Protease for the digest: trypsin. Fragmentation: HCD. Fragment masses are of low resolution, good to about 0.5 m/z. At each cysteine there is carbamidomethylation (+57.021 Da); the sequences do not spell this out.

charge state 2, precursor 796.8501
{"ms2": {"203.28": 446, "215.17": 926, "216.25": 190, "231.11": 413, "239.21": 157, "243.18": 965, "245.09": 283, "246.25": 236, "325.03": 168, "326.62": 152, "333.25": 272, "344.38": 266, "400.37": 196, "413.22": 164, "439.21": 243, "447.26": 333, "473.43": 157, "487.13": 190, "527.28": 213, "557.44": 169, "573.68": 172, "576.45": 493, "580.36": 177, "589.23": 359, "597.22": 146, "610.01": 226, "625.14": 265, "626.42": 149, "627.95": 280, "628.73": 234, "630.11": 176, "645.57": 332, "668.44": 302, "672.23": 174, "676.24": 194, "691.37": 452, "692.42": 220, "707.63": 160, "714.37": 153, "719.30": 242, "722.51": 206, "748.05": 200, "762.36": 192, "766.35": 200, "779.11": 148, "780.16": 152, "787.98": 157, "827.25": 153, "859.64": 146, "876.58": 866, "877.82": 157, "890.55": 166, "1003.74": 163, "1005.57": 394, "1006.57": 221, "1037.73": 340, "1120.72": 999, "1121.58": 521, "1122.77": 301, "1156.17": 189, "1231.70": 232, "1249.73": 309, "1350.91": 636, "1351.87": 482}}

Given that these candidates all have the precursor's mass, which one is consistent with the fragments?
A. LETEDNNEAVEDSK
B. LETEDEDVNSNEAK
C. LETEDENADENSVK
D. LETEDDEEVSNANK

C, i.e. LETEDENADENSVK.

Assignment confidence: 99%
Labelled peaks:
- 1120.72: y10
- 243.18: b2
- 215.17: a2
- 876.58: y8
- 1350.91: y12
- 1121.58: y10 isotope
- 576.45: y5
- 1351.87: y12 isotope
- 691.37: y6
- 1005.57: y9
- 447.26: y4
- 1249.73: y11
- 333.25: y3
- 344.38: b3
- 1231.70: y11-18
- 1006.57: y9 isotope
- 692.42: y6 isotope
- 676.24: y12^2
- 762.36: y7
- 787.98: p-18^2
- 473.43: b4